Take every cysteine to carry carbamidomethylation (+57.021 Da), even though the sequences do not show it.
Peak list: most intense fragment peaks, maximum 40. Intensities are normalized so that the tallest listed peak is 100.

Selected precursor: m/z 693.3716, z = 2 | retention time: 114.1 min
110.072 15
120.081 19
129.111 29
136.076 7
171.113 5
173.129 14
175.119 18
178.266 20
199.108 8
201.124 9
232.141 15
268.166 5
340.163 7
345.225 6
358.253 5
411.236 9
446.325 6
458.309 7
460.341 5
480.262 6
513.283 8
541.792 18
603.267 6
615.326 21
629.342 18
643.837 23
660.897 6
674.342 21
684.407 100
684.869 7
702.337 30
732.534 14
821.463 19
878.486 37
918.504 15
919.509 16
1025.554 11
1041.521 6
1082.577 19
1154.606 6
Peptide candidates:
1) VGFGFGHPELIGR, 99%
Elemental formula: C65H96N18O16; Monoisotopic mass: 1384.7252 Da; Explained intensity: 67%; Bond coverage: 11 of 12; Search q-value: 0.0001; Protein's organism: Rhizobium etli
Labelled peaks: 110.072 [imm H], 120.081 [imm F], 171.113 [IG internal], 175.119 [y1], 232.141 [y2], 345.225 [y3], 411.236 [y7^2], 458.309 [y4], 513.283 [y9^2], 541.792 [y10^2], 615.326 [y11^2], 643.837 [y12^2], 674.342 [a7], 684.407 [y6], 702.337 [b7], 821.463 [y7], 878.486 [y8], 1025.554 [y9], 1041.521 [b10], 1082.577 [y10], 1154.606 [b11]

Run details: Sample origin: Rhizobium etli CFN 42. The proteins were cleaved with trypsin. Setup: LTQ, HCD.